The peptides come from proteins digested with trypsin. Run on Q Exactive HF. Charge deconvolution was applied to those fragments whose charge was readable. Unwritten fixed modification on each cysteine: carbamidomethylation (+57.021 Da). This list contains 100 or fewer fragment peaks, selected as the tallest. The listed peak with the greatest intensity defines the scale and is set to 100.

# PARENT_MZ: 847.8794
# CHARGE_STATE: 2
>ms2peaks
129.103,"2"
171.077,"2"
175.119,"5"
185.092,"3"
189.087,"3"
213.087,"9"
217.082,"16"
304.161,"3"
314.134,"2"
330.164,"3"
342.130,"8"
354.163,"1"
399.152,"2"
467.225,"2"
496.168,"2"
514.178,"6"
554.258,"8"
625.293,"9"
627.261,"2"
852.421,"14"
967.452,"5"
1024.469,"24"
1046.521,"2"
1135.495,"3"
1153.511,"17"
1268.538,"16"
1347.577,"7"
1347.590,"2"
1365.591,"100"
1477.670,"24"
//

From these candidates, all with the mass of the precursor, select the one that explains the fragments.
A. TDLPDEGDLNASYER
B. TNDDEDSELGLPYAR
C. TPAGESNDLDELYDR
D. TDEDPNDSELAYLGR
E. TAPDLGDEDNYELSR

Answer: A, TDLPDEGDLNASYER. Matched fragment ions of the b and y series: 13 for A, 1 for B, 1 for C, 2 for D and 1 for E.

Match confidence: 99%
Matched peaks: 175.12: y1, 185.09: PD-CO internal, 189.09: a2, 213.09: PD internal, 217.08: b2, 304.16: y2, 330.16: b3, 342.13: PDE internal, 399.15: PDEG internal, 467.23: y3, 514.18: PDEGD internal, 554.26: y4, 625.29: y5, 627.26: PDEGDL internal, 852.42: y7, 967.45: y8, 1024.47: y9, 1135.50: y10-H2O, 1153.51: y10, 1268.54: y11, 1347.58: y12-H2O, 1365.59: y12